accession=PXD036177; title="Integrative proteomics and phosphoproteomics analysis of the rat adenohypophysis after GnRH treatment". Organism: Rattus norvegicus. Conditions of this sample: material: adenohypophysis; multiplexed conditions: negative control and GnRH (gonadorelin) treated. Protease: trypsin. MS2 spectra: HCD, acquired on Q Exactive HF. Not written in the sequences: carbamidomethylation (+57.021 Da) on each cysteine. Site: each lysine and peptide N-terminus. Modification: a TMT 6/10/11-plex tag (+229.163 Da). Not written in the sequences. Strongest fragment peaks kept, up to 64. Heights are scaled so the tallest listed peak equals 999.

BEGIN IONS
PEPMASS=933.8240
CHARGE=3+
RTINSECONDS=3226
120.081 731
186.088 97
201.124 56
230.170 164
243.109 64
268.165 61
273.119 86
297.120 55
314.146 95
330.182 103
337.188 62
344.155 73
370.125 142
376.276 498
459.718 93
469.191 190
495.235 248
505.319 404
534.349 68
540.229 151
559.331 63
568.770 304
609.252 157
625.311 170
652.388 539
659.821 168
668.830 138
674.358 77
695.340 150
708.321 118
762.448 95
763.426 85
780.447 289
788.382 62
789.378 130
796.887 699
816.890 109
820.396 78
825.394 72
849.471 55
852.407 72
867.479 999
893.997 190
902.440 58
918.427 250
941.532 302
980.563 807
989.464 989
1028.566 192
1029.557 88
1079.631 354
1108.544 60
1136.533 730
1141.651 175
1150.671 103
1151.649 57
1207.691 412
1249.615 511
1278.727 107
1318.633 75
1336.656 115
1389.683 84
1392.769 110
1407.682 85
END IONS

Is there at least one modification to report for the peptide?
Negative.

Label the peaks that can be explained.
y5 867.479, b7 989.464, y6 980.563, imm F 120.081, b8 1136.533, y3 652.388, b9 1249.615, y1 376.276, y9 1207.691, y2 505.319, y7 1079.631, y4 780.447, b6 918.427, tag ion 230.170, b5 789.378, b10 1336.656, y11 1392.769, y10 1278.727, y8 1150.671, internal AN 186.088, internal ANAG 314.146, internal SAN 273.119, b11 1407.682, y4-NH3 763.426, b11-H2O 1389.683, b4 674.358, b10-H2O 1318.633, internal SANA 344.155, internal NAG 243.109, b3 559.331, a8 1108.544, internal LS 201.124, y5-H2O 849.471

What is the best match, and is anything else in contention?
LTDDDEAFLSANAGAVLSQFEK, very high, 99%

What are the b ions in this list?
b3, b4, b5, b6, b7, b8, b9, b10 and b11.

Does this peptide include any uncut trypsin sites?
Zero.

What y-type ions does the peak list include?
y1, y2, y3, y4, y5, y6, y7, y8, y9, y10 and y11.

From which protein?
Protein LZIC (Lzic, Q5PQN7), residues 145 to 166.